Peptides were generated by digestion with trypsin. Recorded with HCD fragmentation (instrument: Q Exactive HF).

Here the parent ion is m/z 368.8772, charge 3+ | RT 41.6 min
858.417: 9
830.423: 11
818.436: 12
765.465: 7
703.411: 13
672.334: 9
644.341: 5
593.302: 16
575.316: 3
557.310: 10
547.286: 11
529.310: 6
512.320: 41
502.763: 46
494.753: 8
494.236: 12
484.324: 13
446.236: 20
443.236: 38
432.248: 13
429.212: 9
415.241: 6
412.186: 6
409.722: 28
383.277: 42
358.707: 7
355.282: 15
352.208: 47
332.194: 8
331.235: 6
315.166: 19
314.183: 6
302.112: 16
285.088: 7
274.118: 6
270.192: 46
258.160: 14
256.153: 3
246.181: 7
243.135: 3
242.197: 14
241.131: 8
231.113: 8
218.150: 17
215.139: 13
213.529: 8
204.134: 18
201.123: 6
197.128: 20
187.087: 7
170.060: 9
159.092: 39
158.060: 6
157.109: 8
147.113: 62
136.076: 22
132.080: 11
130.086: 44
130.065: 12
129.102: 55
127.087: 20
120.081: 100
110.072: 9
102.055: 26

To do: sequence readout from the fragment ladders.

The neutral mass calculated from the precursor m/z 368.8772 and charge 3+ is 1103.610 Da.

y series, reading in from the C-terminus, initial value water plus a proton (19.018):
y1 147.113: +128.095 = K
y2 204.134: +57.021 = G
y3 332.194: +128.060 = Q
y4 446.236: +114.042 = N
y5 593.302: +147.066 = F
MH+ exceeds the last y ion by 511.32, corresponding to a gap that this step does not resolve

The b ladder begins at 1.007 (a proton) and is read from the N-terminus:
b2 270.192: +269.185 = a gap that could be L/I + R
b3 383.277: +113.085 = L/I
b4 512.320: +129.043 = E

Combined: [269.185 Da]LEFNQGK. These steps give only the mass of each gap. Read L as L or I.

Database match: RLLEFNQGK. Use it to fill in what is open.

RL accounts for the 269.185 gap (calc. 269.185).
Calculated mass 1103.609 Da; observed 1103.610 Da.

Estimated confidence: 99%
Peak annotations: 102.055 immonium E, 120.081 immonium F, 127.087 b2-NH3++, 129.102 y1-H2O, 130.086 y1-NH3, 147.113 y1, 204.134 y2, 215.139 internal LE-CO, 242.197 a2, 243.135 internal LE, 270.192 b2, 314.183 y3-H2O, 315.166 y3-NH3, 332.194 y3, 355.282 a3, 383.277 b3, 429.212 y4-NH3, 446.236 y4, 484.324 a4, 512.320 b4, 593.302 y5